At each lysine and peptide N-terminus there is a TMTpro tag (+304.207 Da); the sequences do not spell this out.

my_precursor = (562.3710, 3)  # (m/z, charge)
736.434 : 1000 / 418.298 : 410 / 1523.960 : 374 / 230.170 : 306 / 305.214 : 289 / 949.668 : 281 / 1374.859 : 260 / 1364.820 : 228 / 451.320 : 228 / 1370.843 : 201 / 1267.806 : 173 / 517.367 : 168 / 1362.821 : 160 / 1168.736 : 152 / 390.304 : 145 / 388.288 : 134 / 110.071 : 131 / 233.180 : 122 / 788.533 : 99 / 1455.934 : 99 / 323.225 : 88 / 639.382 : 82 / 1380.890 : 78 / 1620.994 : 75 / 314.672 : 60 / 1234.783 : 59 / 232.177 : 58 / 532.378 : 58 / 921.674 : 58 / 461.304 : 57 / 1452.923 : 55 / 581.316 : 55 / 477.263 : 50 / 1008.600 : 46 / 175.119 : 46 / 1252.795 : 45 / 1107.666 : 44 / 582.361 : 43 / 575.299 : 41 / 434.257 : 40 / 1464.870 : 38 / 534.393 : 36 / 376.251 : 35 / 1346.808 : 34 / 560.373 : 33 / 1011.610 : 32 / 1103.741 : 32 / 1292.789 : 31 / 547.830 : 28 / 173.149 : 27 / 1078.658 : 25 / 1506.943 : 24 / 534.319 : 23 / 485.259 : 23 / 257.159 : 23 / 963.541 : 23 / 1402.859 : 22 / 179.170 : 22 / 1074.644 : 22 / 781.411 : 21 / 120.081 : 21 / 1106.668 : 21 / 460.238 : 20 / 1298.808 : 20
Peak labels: y1 +K = 451.32; y2 +M = 582.36; y3 +G = 639.38; y4 +P = 736.43; y5 +K = 1168.74; y6 +V = 1267.81; b1 +I = 418.30; b2 +V = 517.37; b3 +K = 949.67; b5 +PG = 1103.74; b6 +M = 1234.78; a1 = 390.30; a3 = 921.67; int(VK) = 532.38; intact tag = 305.21
Best match: IVKPGMK [high, 99%]
PTMs: only the fixed ones | Formula: C59[13C]21H140N12[15N]6O17S | Calculated monoisotopic mass: 1684.0891 Da | Mass error: +1.2 ppm | Share of listed intensity explained: 47% | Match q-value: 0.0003 | Protein match: Nucleoprotein TPR (Tpr, F6ZDS4) | Taxon: Mus musculus | Order taken from the database: none

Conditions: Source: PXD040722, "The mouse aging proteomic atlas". Species sampled: Mus musculus. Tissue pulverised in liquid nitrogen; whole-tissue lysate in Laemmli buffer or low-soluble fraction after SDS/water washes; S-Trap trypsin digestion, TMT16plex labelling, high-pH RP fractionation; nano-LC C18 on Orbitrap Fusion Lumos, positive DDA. Proteins were digested with trypsin. MS used: Orbitrap Fusion Lumos.